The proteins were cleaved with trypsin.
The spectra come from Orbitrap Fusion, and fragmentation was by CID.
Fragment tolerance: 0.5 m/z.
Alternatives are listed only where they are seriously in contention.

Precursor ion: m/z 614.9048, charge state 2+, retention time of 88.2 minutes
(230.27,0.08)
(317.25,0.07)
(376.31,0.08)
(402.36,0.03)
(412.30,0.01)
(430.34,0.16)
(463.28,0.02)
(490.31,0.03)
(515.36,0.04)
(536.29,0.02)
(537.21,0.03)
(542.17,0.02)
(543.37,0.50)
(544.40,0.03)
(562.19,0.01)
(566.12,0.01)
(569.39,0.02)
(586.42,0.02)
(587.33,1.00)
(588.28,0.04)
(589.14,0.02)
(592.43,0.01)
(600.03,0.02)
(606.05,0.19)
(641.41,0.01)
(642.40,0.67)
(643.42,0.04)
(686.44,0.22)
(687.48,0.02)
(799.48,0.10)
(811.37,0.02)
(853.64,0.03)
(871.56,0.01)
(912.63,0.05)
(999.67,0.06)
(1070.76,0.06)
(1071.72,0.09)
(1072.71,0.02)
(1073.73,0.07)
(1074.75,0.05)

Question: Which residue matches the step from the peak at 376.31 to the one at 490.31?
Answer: Here the gap is 114.00, a match for asparagine (N) with its residue mass of 114.04.

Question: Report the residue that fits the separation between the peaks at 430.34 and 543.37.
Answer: The gap equals 113.03 and corresponds to leucine or isoleucine (L/I), which has a residue mass of 113.08.

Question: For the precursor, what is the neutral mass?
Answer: The m/z less the proton mass (1.00728), all multiplied by 2, is 1227.795 Da.

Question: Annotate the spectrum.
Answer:
317.25,b1
376.31,y1
402.36,a2
412.30,b2-18
430.34,b2
490.31,y2
515.36,a3
543.37,b3
544.40,b3+i
569.39,y3-18
587.33,y3
588.28,y3+i
606.05,p-18^2
642.40,b4
643.42,b4+i
686.44,y4
687.48,y4+i
799.48,y5
853.64,b6
912.63,y6

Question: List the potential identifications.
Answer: [TMT6plex]-SLLVPNK[TMT6plex], 99%